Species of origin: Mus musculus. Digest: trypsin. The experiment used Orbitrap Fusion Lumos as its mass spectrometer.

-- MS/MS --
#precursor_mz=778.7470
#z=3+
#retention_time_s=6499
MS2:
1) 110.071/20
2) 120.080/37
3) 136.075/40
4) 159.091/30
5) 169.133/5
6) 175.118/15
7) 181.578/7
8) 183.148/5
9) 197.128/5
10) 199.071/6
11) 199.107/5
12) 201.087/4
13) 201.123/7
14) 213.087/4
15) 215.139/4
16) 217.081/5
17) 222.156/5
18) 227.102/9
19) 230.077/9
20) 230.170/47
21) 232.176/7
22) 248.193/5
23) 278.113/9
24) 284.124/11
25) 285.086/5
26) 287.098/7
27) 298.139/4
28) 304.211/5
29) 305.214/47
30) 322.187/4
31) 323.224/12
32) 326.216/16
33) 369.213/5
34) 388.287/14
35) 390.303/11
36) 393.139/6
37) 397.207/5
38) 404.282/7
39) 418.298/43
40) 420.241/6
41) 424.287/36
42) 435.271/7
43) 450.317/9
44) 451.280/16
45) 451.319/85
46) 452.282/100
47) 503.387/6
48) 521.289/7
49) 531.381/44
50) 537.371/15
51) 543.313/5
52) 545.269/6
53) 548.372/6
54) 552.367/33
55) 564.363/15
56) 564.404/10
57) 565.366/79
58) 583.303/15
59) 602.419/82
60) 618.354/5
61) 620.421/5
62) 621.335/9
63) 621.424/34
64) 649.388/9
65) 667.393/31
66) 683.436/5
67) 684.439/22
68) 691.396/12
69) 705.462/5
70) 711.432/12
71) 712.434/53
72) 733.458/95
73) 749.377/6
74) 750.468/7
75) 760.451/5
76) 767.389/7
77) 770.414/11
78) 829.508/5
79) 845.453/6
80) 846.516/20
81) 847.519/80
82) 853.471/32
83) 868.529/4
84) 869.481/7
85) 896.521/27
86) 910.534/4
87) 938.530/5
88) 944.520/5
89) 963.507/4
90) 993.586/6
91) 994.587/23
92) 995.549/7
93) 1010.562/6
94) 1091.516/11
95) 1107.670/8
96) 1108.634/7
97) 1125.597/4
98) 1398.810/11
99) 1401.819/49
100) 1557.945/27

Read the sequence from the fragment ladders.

The precursor appears at m/z 778.7470 with charge 3+; its neutral mass is 2333.219 Da.

From a start of water plus a proton (19.018), the y ions read from the C-terminal end:
y1 451.319: +432.301 = K(+304.21)
y2 552.367: +101.048 = T
y3 667.393: +115.026 = D
y4 853.471: +186.078 = W
Remaining mass between the last y ion and MH+: 1480.76 = an unassigned stretch

Series: b; read from: N-terminus; start: a proton (1.007):
b1 418.298: +417.291 = L/I with the terminal +304.21
b2 531.381: +113.083 = L/I
b3 602.419: +71.038 = A
b4 733.458: +131.039 = M
b5 896.521: +163.063 = Y
b6 1010.562: +114.041 = N
b7 1125.597: +115.035 = D

Joining the ladders at b 1125.597 and y 853.471: 356.17 = an unassigned stretch

These singly charged ions give only part of the sequence: (+304.21)-LLAMYND[356.17 Da]WDTK(+304.21). L is written for L/I.

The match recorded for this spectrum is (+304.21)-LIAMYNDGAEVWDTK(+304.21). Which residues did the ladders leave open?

GAEV weighs 356.170, for the gap of 356.17.
The peptide's calculated mass is 2333.222 Da.

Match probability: 99%
Fragment annotation: b(4) = 733.458; y(1) = 451.319; b(3) = 602.419; whole tag = 305.214; b(2) = 531.381; b(1) = 418.298; imm(Y) = 136.075; y(2) = 552.367; y(4) = 853.471; y(3) = 667.393; imm(W) = 159.091; b(5) = 896.521; a(1) = 390.303; y(3)-H2O = 649.388; internal NDG = 287.098; b(6) = 1010.562; internal YND = 393.139; a(2) = 503.387; a(4) = 705.462; b(7) = 1125.597; a(5) = 868.529